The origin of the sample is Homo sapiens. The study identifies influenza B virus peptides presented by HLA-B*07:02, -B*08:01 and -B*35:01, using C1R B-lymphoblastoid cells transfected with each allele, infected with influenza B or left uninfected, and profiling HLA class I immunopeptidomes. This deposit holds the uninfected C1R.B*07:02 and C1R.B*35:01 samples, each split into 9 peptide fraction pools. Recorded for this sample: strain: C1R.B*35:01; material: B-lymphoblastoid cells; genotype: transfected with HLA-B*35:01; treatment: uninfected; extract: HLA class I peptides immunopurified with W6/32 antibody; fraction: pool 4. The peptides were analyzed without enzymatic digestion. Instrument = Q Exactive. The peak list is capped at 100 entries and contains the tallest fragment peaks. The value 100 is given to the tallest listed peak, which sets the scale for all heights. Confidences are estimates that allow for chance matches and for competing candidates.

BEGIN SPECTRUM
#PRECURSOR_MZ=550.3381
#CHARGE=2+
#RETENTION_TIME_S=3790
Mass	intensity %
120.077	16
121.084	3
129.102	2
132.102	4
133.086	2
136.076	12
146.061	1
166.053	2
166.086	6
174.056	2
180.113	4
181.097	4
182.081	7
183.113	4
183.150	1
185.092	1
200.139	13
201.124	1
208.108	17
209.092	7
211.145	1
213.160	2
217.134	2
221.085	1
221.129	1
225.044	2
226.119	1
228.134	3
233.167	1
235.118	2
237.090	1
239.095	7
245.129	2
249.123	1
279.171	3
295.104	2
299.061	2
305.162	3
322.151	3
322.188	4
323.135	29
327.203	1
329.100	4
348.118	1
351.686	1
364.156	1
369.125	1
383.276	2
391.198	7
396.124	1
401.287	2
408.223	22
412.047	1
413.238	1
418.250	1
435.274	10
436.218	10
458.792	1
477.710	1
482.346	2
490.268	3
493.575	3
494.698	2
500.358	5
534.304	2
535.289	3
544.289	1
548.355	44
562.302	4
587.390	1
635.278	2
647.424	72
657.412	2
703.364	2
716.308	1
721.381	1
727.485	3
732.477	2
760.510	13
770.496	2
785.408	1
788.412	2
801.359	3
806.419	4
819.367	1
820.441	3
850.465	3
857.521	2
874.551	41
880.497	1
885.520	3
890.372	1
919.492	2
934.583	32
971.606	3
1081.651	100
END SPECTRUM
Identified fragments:
| m/z | ion |
|---|---|
| 166.086 | y1+ |
| 322.188 | y2+ |
| 435.274 | y3+ |
| 548.355 | y4+ |
| 647.424 | y5+ |
| 760.510 | y6+ |
| 874.551 | y7+ |
| 971.606 | y8+ |
| 226.119 | b2+ |
| 934.583 | b8+ |
| 305.162 | y2-NH3+ |
| 857.521 | y7-NH3+ |
| 208.108 | b2-H2O+ |
| 209.092 | b2-NH3+ |
| 322.151 | b3-H2O+ |
| 323.135 | b3-NH3+ |
| 436.218 | b4-NH3+ |
| 534.304 | b5-H2O+ |
| 535.289 | b5-NH3+ |
| 458.792 | b8-H2O++ |
| 200.139 | int(NI-CO) |
| 213.160 | int(IV) |
| 228.134 | int(NI) |
| 327.203 | int(NIV) |
| 383.276 | int(IIR) |
| 482.346 | int(VIIR) |
Candidate sequences:
1) QPNIVIIRF (high, 99%)
Molecular formula: C52H86N14O12
Monoisotopic mass: 1098.6550 Da
Precursor error: +6.1 ppm
Matched intensity: 52%
Backbone bonds with an ion: 8 of 8
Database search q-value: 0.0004